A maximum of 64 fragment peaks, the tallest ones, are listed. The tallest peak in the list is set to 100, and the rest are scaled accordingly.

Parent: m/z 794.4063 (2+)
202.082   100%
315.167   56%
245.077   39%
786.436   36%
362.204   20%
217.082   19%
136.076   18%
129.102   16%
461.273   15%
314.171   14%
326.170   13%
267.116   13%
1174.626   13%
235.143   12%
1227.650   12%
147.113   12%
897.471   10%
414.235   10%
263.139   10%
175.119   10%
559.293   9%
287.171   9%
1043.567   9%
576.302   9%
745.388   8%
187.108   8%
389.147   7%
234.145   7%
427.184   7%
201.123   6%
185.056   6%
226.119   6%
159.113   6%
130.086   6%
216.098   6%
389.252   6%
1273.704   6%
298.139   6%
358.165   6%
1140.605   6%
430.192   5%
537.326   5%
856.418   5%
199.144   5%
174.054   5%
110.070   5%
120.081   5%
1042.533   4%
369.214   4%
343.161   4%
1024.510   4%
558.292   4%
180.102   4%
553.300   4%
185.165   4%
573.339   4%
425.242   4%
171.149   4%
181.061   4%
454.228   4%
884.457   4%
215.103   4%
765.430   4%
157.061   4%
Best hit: SNIVMEQPLDVGASK
Estimated probability: 99%
Modifications: none
Formula: C67H114N18O24S
Mass error: +0.4 ppm
Intensity explained: 55%
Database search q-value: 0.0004
Neutral mass: 1586.798 Da
Order taken from the database: S1-N2, M5-Q7, P8-L9, G12-A13
Assigned peaks:
129.102 y1-H2O
130.086 y1-NH3
147.113 y1
185.056 b2-NH3
187.108 internal DV-CO
202.082 b2
215.103 internal DV
216.098 internal GAS
226.119 internal QP
234.145 y2
287.171 a3
298.139 b3-NH3
315.167 b3
326.170 internal PLD
343.161 internal DVGA
362.204 y4
389.147 internal MEQ
414.235 b4
425.242 internal PLDV
454.228 internal QPLD
461.273 y5
553.300 internal PLDVGA
558.292 y6-H2O
576.302 y6
786.436 y8
897.471 y9-NH3

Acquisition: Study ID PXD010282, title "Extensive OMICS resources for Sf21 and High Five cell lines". The study covers Spodoptera frugiperda and Trichoplusia ni. Sample details: strain: Sf21; material: cells; extract: tryptic peptides, high pH reversed-phase prefractionated; method: MaxQuant Andromeda peak list, HCD FTMS. Digestion of the proteins employed trypsin. Note that fragments of known charge are reported as if singly charged.